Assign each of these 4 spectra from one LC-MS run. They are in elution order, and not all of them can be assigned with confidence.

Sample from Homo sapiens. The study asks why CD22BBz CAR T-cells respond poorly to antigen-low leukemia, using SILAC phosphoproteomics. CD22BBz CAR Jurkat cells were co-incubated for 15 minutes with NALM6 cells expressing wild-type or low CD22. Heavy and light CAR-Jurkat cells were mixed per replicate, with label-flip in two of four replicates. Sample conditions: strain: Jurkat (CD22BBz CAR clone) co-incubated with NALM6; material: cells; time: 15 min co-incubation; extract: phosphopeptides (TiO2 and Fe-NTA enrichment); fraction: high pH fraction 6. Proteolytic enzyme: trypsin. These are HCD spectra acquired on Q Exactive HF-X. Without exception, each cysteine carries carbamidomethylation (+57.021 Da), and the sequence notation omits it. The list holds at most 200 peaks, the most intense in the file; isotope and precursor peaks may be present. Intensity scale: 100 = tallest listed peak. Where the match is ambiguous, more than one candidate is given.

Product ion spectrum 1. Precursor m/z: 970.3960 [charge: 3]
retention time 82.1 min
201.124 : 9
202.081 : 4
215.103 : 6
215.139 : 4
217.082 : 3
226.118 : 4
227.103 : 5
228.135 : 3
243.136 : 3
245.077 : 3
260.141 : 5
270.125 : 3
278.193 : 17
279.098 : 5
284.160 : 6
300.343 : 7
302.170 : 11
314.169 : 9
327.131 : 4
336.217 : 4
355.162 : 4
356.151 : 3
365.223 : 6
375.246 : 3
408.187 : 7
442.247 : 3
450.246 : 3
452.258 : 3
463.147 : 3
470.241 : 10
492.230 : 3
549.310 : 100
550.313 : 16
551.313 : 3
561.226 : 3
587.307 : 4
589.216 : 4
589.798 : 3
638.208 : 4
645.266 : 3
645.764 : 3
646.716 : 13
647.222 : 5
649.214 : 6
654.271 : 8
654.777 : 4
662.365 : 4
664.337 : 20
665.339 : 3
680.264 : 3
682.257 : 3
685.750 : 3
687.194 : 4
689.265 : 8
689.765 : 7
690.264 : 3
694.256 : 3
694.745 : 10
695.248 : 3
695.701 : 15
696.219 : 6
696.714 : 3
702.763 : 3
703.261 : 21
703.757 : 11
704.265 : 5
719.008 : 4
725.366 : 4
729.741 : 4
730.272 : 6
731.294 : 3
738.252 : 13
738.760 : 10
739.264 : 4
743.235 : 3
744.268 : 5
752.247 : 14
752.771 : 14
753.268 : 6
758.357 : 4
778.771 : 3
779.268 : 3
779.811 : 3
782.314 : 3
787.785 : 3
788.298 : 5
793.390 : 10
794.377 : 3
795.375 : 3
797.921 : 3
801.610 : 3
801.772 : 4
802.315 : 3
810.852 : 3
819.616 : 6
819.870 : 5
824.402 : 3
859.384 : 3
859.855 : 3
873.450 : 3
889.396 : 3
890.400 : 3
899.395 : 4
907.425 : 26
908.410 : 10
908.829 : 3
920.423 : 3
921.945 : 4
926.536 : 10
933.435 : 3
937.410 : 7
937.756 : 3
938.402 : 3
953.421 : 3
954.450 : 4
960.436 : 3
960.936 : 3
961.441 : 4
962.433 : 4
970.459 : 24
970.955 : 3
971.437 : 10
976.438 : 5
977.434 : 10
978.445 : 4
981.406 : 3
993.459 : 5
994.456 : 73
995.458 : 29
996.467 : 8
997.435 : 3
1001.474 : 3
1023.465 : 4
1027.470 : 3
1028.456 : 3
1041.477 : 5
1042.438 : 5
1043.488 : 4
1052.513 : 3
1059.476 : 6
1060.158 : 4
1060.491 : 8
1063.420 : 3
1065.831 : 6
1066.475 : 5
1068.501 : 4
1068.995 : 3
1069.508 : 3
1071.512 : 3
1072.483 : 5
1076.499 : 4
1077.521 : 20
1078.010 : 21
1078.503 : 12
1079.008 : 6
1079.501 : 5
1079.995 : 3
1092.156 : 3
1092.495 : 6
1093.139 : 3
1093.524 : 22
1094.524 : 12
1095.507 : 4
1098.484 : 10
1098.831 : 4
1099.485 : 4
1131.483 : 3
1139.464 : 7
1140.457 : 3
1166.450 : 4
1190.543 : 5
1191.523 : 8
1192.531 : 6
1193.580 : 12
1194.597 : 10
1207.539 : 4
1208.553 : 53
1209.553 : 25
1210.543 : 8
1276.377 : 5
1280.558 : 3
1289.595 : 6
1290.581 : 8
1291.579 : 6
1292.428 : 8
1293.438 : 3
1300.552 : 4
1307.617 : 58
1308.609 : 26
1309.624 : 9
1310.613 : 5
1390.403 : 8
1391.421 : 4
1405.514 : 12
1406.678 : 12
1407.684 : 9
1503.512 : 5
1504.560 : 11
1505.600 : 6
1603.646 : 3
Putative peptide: YDS[+79.9663]DGEK[+4.0251]S[+79.9663]DDNLVVDVSNEDPSSPR[+6.0201]
Match confidence: 99%
Alternative assignments: none
Calculated mass: 2908.1570 Da
Explained intensity: 49%
Measured neutral mass: 2908.166 Da
Order not fixed by the main ion series: Y1-D2, S3-D10, P24-R25
Marked peaks: 202.081 [int. SN]; 215.103 [int. VD]; 217.082 [int. ED-CO]; 228.135 [int. NL]; 245.077 [int. ED]; 278.193 [y_2]; 279.098 [b_2]; 314.169 [int. VVD]; 365.223 [y_3]; 452.258 [y_4]; 463.147 [b_4-H3PO4]; 549.310 [y_5]; 550.313 [y_5 13C]; 551.313 [y_5 13C2]; 646.716 [b_11-H3PO4^2+]; 647.222 [b_11-H3PO4^2+ 13C]; 649.214 [b_6-H3PO4]; 664.337 [y_6]; 665.339 [y_6 13C]; 687.194 [b_11-NH3^2+]; 695.701 [b_11^2+]; 703.261 [b_12-H3PO4^2+]; 703.757 [b_12-H3PO4^2+ 13C]; 743.235 [b_12-H2O^2+]; 752.247 [b_12^2+]; 793.390 [y_7]; 907.425 [y_8]; 908.829 [b_15^2+]; 976.438 [y_9-H2O]; 977.434 [y_9-NH3]; 978.445 [y_9-NH3 13C]; 994.456 [y_9]; 995.458 [y_9 13C]; 996.467 [y_9 13C2]; 1076.499 [y_10-NH3]; 1093.524 [y_10]; 1094.524 [y_10 13C]; 1190.543 [y_11-H2O]; 1191.523 [y_11-NH3]; 1192.531 [y_11-NH3 13C]; 1208.553 [y_11]; 1209.553 [y_11 13C]; 1276.377 [b_10]; 1289.595 [y_12-H2O]; 1290.581 [y_12-NH3]; 1291.579 [y_12-NH3 13C]; 1292.428 [b_11-H3PO4]; 1293.438 [b_11-H3PO4 13C]; 1307.617 [y_12]; 1390.403 [b_11]; 1405.514 [b_12-H3PO4]; 1406.678 [y_13]; 1407.684 [y_13 13C]; 1603.646 [b_14-H3PO4]

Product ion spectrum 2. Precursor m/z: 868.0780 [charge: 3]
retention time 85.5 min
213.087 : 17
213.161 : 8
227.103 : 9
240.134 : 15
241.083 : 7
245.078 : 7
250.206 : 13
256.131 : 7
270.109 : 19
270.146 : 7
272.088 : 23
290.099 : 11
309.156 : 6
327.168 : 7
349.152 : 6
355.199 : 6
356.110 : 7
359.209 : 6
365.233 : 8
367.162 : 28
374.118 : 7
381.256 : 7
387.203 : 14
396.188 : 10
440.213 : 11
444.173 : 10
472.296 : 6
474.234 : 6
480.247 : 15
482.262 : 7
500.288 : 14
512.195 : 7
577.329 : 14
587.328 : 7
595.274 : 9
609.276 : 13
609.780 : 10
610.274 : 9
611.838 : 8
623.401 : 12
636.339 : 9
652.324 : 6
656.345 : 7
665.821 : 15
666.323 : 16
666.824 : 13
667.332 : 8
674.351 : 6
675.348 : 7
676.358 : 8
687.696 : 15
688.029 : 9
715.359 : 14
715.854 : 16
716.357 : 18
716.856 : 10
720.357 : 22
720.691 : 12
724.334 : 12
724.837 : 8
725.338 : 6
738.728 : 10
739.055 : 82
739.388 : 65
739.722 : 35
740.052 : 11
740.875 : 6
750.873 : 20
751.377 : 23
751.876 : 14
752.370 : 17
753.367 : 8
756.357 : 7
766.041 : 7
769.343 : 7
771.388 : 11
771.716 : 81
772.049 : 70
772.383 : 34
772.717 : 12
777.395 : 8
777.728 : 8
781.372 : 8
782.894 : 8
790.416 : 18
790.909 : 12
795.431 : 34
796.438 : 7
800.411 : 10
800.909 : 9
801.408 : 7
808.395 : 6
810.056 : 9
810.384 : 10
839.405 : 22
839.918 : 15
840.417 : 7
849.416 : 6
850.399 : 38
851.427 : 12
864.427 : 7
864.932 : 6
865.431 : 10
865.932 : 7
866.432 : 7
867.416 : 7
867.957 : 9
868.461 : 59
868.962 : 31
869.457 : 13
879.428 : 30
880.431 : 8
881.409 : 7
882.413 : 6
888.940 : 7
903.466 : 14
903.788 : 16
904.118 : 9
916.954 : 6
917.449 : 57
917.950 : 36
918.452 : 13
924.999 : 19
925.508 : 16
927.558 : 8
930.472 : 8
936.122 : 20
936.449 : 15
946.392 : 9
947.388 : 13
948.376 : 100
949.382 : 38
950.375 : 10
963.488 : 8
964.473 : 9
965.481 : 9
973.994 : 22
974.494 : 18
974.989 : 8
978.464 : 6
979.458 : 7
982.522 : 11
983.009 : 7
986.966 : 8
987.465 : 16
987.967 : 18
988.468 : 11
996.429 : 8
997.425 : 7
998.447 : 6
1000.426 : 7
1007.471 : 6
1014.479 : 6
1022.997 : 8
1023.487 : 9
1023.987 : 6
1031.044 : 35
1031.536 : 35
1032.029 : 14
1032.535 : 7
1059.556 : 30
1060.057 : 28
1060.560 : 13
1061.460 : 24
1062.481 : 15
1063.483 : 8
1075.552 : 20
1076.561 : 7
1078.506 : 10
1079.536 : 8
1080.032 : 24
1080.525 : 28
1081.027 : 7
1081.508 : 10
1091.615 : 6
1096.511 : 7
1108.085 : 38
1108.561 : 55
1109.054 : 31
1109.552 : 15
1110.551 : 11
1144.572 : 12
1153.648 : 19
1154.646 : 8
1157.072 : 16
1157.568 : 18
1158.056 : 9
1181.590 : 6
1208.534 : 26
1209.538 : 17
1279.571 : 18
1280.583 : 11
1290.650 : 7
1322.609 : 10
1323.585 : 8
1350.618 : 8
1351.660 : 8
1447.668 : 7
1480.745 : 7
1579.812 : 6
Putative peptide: SSDPGPDIGVVEES[+79.9663]PEK[+4.0251]GDEISLR[+6.0201]
Match confidence: 99%
Alternative assignments: none
Calculated mass: 2601.2092 Da
Explained intensity: 32%
Measured neutral mass: 2601.212 Da
Order not fixed by the main ion series: P4-G5, P6-D7, V11-S14, P15-E16, G18-I21, S22-R24
Marked peaks: 270.109 [int. DPG]; 272.088 [b_3-H2O]; 290.099 [b_3]; 367.162 [int. DPGP]; 381.256 [y_3]; 444.173 [b_5]; 480.247 [int. PGPDI]; 482.262 [int. PDIGV]; 577.329 [y_10^2+]; 611.838 [y_11-H3PO4^2+]; 676.358 [y_12-H3PO4^2+]; 740.875 [y_13-H3PO4^2+]; 769.343 [b_8]; 771.716 [y_21^3+]; 772.049 [y_21^3+ 13C]; 772.383 [y_21^3+ 13C2]; 772.717 [y_21^3+ 13C3]; 790.416 [y_14-H3PO4^2+]; 795.431 [y_7]; 796.438 [y_7 13C]; 810.056 [y_22^3+]; 810.384 [y_22^3+ 13C]; 839.405 [y_14^2+]; 888.940 [y_15^2+]; 917.449 [y_16^2+]; 917.950 [y_16^2+ 13C]; 918.452 [y_16^2+ 13C2]; 924.999 [y_17-H3PO4^2+]; 925.508 [y_17-H3PO4^2+ 13C]; 927.558 [y_8]; 973.994 [y_17^2+]; 974.494 [y_17^2+ 13C]; 974.989 [y_17^2+ 13C2]; 982.522 [y_18-H3PO4^2+]; 1022.997 [y_18-NH3^2+]; 1031.044 [y_19-H3PO4^2+]; 1059.556 [y_20-H3PO4^2+]; 1060.057 [y_20-H3PO4^2+ 13C]; 1060.560 [y_20-H3PO4^2+ 13C2]; 1080.032 [y_19^2+]; 1080.525 [y_19^2+ 13C]; 1081.027 [y_19^2+ 13C2]; 1108.085 [y_21-H3PO4^2+]; 1153.648 [y_10]; 1154.646 [y_10 13C]; 1157.072 [y_21^2+]; 1157.568 [y_21^2+ 13C]; 1480.745 [y_13-H3PO4]; 1579.812 [y_14-H3PO4]

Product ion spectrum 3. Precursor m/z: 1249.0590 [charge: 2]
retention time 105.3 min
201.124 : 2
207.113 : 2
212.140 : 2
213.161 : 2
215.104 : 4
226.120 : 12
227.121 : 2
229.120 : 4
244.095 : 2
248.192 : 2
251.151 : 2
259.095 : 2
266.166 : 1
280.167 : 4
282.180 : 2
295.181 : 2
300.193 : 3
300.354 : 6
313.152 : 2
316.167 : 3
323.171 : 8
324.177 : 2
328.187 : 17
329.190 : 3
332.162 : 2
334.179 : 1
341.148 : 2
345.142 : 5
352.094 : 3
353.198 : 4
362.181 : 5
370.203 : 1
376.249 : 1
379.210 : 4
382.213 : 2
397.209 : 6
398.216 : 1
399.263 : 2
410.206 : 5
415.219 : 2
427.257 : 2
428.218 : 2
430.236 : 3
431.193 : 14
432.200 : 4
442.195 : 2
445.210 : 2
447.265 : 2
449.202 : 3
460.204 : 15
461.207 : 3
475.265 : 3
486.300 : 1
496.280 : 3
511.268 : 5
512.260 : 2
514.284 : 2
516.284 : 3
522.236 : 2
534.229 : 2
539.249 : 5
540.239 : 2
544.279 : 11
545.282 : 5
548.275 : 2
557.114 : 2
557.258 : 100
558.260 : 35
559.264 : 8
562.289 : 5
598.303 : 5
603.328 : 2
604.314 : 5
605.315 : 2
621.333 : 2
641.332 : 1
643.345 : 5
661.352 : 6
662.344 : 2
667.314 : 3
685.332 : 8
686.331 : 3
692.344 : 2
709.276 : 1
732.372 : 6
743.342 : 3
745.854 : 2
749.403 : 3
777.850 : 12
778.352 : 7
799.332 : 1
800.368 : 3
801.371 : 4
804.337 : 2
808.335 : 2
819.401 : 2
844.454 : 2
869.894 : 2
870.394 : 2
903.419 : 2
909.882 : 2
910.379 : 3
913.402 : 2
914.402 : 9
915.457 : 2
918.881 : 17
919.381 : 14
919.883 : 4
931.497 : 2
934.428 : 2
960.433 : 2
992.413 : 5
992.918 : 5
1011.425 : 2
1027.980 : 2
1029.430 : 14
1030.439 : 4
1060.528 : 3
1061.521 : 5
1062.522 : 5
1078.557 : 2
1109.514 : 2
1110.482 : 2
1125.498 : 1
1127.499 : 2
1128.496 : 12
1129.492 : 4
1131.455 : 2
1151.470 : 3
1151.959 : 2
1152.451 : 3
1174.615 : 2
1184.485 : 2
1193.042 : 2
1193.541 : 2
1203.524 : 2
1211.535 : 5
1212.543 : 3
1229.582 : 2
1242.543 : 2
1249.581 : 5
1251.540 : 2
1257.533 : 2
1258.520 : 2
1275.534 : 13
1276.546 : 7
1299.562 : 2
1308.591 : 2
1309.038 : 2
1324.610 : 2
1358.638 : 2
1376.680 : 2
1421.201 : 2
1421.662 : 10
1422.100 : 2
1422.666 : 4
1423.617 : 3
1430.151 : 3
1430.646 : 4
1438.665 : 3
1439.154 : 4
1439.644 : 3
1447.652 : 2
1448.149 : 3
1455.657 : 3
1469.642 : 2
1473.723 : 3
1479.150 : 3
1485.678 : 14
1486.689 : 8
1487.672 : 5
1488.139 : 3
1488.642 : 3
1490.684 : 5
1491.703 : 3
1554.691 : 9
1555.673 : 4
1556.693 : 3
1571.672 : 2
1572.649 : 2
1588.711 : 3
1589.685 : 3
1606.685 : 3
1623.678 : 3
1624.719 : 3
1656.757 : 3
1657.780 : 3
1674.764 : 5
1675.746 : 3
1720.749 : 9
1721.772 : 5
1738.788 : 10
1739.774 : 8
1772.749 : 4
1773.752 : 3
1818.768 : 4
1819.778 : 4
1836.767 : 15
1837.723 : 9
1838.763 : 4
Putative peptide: VDLVSFPSS[+79.9663]PIM[+15.9949]VDNDSSGTSDK[+4.0251]
Match confidence: 95%
Alternative assignments: none
Calculated mass: 2496.0917 Da
Explained intensity: 35%
Measured neutral mass: 2496.103 Da
Order not fixed by the main ion series: V1-D2, P7-S9, P10-I11, G19-T20, D22-K23
Marked peaks: 215.104 [b_2]; 266.166 [y_2]; 300.193 [a_3]; 316.167 [int. VSF-H2O]; 328.187 [b_3]; 329.190 [b_3 13C]; 332.162 [int. SFP]; 334.179 [int. VSF]; 352.094 [int. PSS[+79.9663]]; 353.198 [y_3]; 399.263 [a_4]; 415.219 [int. DLVS]; 427.257 [b_4]; 447.265 [int. LVSF]; 496.280 [b_5-H2O]; 511.268 [y_5]; 514.284 [b_5]; 598.303 [y_6]; 643.345 [b_6-H2O]; 661.352 [b_6]; 667.314 [y_7-H2O]; 685.332 [y_7]; 686.331 [y_7 13C]; 743.342 [y_14^2+]; 777.850 [y_15-H3PO4^2+]; 778.352 [y_15-H3PO4^2+ 13C]; 800.368 [y_8]; 869.894 [y_17-H3PO4^2+]; 870.394 [y_17-H3PO4^2+ 13C]; 909.882 [y_17-H2O^2+]; 910.379 [y_17-NH3^2+]; 914.402 [y_9]; 918.881 [y_17^2+]; 919.381 [y_17^2+ 13C]; 919.883 [y_17^2+ 13C2]; 992.413 [y_18^2+]; 992.918 [y_18^2+ 13C]; 1011.425 [y_10-H2O]; 1029.430 [y_10]; 1030.439 [y_10 13C]; 1110.482 [y_11-H2O]; 1128.496 [y_11]; 1129.492 [y_11 13C]; 1211.535 [y_12-CH4SO]; 1212.543 [y_12-CH4SO 13C]; 1257.533 [y_12-H2O]; 1258.520 [y_12-NH3]; 1275.534 [y_12]; 1276.546 [y_12 13C]; 1485.678 [y_14]; 1486.689 [y_14 13C]; 1554.691 [y_15-H3PO4]; 1738.788 [y_17-H3PO4]; 1772.749 [y_17-CH4SO]; 1773.752 [y_17-CH4SO 13C]; 1818.768 [y_17-H2O]; 1819.778 [y_17-H2O 13C]; 1836.767 [y_17]

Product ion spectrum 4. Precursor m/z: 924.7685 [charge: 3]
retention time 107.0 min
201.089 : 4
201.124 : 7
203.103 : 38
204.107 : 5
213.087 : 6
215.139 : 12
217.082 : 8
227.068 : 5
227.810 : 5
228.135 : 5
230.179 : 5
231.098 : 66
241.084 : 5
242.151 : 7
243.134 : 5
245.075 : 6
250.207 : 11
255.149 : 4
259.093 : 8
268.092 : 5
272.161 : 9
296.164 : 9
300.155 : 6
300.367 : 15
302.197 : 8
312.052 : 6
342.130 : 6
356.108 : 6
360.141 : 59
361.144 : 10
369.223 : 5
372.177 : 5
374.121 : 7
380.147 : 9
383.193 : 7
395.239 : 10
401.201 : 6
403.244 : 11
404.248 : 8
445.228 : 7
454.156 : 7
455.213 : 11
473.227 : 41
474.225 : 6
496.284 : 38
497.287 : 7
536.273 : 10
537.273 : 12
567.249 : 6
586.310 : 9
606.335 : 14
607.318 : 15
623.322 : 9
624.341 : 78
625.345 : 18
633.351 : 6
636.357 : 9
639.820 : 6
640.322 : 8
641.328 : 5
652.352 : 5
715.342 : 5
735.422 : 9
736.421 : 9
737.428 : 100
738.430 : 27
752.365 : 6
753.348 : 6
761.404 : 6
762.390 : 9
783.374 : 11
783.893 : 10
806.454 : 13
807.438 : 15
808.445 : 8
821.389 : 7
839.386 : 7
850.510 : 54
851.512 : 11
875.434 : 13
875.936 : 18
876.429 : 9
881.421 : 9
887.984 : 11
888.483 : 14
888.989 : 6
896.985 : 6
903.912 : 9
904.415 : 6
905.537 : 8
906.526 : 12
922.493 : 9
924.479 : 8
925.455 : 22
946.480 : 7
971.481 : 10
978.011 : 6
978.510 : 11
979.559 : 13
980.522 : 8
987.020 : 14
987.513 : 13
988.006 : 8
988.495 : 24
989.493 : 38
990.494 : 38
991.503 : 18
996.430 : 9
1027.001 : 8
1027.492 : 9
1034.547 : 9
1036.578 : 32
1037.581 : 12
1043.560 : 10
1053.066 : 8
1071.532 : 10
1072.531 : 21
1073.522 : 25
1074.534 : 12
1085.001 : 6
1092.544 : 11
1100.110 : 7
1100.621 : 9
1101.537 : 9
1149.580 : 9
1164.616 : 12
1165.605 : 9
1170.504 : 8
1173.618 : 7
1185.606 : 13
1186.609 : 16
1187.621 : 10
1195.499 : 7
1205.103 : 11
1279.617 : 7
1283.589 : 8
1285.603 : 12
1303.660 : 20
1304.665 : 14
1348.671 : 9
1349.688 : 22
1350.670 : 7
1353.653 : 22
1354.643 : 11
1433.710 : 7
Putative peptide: TEELIES[+79.9663]PK[+4.0251]LESS[+79.9663]EGEIIQTVDR[+6.0201]
Match confidence: 55%
Alternative assignments: TEELIES[+79.9663]PK[+4.0251]LES[+79.9663]SEGEIIQTVDR[+6.0201], probability 40%
Positional isomers that this scan does not fully resolve.
Measured neutral mass: 2771.284 Da
Marked peaks, taking the likeliest candidate: 201.124 [int. TV]; 203.103 [a_2]; 204.107 [a_2 13C]; 213.087 [b_2-H2O]; 215.139 [int. EL-CO]; 217.082 [int. ES]; 230.179 [int. PK[+4.0251]]; 231.098 [b_2]; 241.084 [int. EE-H2O]; 242.151 [int. IQ]; 243.134 [int. EL]; 259.093 [int. EE]; 296.164 [y_2]; 300.155 [int. GEI]; 342.130 [b_3-H2O]; 360.141 [b_3]; 361.144 [b_3 13C]; 372.177 [int. EEL]; 395.239 [y_3]; 445.228 [a_4]; 455.213 [b_4-H2O]; 473.227 [b_4]; 496.284 [y_4]; 497.287 [y_4 13C]; 586.310 [b_5]; 606.335 [y_5-H2O]; 607.318 [y_5-NH3]; 624.341 [y_5]; 625.345 [y_5 13C]; 737.428 [y_6]; 738.430 [y_6 13C]; 850.510 [y_7]; 851.512 [y_7 13C]; 881.421 [b_8-H3PO4]; 896.985 [y_16-H3PO4^2+]; 979.559 [y_8]; 1036.578 [y_9]; 1037.581 [y_9 13C]; 1085.001 [y_18-H2O^2+]; 1165.605 [y_10]; 1353.653 [b_11]